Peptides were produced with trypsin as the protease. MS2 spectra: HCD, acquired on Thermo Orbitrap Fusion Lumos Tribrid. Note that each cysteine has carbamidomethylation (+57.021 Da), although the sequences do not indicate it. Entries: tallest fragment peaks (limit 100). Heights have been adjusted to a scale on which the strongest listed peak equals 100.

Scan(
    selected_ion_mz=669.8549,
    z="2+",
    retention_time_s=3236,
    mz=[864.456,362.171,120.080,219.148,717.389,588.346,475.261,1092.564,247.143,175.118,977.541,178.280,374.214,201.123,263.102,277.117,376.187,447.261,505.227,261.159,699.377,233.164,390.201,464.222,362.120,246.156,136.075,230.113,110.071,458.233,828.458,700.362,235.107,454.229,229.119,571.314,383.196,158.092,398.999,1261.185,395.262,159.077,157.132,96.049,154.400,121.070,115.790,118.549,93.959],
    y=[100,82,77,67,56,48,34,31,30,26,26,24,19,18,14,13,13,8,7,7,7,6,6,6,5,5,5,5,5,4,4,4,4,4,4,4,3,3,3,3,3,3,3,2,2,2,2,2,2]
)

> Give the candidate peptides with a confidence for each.
1) VFDIFELTGAAR (prob. 0.99)

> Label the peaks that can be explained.
imm. F at 120.080 | y1-NH3 at 158.092 | internal-TG at 159.077 | y1 at 175.118 | internal-DI-CO at 201.123 | a2 at 219.148 | internal-DI at 229.119 | internal-TGA at 230.113 | internal-IF-CO at 233.164 | internal-FD-CO at 235.107 | y2 at 246.156 | b2 at 247.143 | internal-IF at 261.159 | internal-FD at 263.102 | internal-FE at 277.117 | b3 at 362.171 | y4 at 374.214 | internal-FDI at 376.187 | internal-IFE at 390.201 | y5-NH3 at 458.233 | internal-DIFE at 505.227 | y6-NH3 at 571.314 | y6 at 588.346 | y7-H2O at 699.377 | y7-NH3 at 700.362 | y7 at 717.389 | b7 at 864.456 | y9 at 977.541 | y10 at 1092.564

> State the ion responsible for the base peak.
Peak m/z 864.456 -> b7: the first 7 residues (VFDIFEL), charge 1+.